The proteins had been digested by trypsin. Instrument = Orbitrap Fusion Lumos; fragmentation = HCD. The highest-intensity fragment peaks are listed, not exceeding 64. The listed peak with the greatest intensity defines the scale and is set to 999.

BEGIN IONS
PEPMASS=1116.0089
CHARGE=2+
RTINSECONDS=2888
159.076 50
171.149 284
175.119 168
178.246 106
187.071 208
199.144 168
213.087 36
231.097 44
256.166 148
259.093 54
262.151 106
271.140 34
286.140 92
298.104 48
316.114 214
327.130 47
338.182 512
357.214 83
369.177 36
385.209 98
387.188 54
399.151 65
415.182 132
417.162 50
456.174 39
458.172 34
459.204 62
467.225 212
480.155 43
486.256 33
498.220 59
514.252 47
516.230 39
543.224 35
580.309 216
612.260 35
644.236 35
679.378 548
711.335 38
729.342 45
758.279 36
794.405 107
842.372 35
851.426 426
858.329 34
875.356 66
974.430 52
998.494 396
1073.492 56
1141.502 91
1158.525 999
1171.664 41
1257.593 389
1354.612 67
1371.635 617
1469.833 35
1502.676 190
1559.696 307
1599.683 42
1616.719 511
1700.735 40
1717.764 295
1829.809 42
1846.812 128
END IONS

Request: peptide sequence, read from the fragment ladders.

The precursor sits at m/z 1116.0089 with charge 2+, so the neutral mass is 2230.003 Da.

y series, read from the C-terminus, beginning at water plus a proton (19.018):
y1 175.119: +156.101 = R
y2 338.182: +163.063 = Y
y3 467.225: +129.043 = E
y4 580.309: +113.084 = L/I
y5 679.378: +99.069 = V
y6 794.405: +115.027 = D
y7 851.426: +57.021 = G
y8 998.494: +147.068 = F
y9 1158.525: +160.031 = C(+57.02)
y10 1257.593: +99.068 = V
y11 1371.635: +114.042 = N
y12 1502.676: +131.041 = M
y13 1559.696: +57.020 = G
y14 1616.719: +57.023 = G
y15 1717.764: +101.045 = T
y16 1846.812: +129.048 = E
Last y ion to MH+: 384.20 = a gap (residues unknown)

In the b series, reading runs from the N-terminus and begins at a proton (1.007):
b2 199.144: +198.137 = tentatively V + V
b3 256.166: +57.022 = G
b4 385.209: +129.043 = E
b5 514.252: +129.043 = E
b 729.342: +215.090 = a mass that would fit N + T, or Q + S
b 974.430: +245.088 = a mass that would fit M + N
b 1073.492: +99.062 = V

Partial sequence: {198.137}GEETGGMNVC(+57.02)FGDVLEYR. Read L as L or I.

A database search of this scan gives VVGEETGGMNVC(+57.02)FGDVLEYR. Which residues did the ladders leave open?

198.137 = VV (calculated 198.137)
Its calculated mass is 2230.003 Da, and the precursor gives 2230.003.

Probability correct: 99%
Peak identities: 175.119 -> y1+; 338.182 -> y2+; 467.225 -> y3+; 580.309 -> y4+; 679.378 -> y5+; 794.405 -> y6+; 851.426 -> y7+; 998.494 -> y8+; 1158.525 -> y9+; 1257.593 -> y10+; 1371.635 -> y11+; 1502.676 -> y12+; 1559.696 -> y13+; 1616.719 -> y14+; 1717.764 -> y15+; 1846.812 -> y16+; 199.144 -> b2+; 256.166 -> b3+; 385.209 -> b4+; 514.252 -> b5+; 729.342 -> b8+; 974.430 -> b10+; 1073.492 -> b11+; 1141.502 -> y9-NH3+; 1354.612 -> y11-NH3+; 1599.683 -> y14-NH3+; 1700.735 -> y15-NH3+; 711.335 -> b8-H2O+; 842.372 -> b9-H2O+; 171.149 -> a2+; 357.214 -> a4+; 486.256 -> a5+; 159.076 -> internal TG; 187.071 -> internal GE; 213.087 -> internal ET-H2O; 231.097 -> internal ET; 259.093 -> internal EE; 286.140 -> internal VGE; 298.104 -> internal GEE-H2O; 316.114 -> internal GEE; 415.182 -> internal VGEE; 417.162 -> internal GEET; 480.155 -> internal C(+57.02)FGD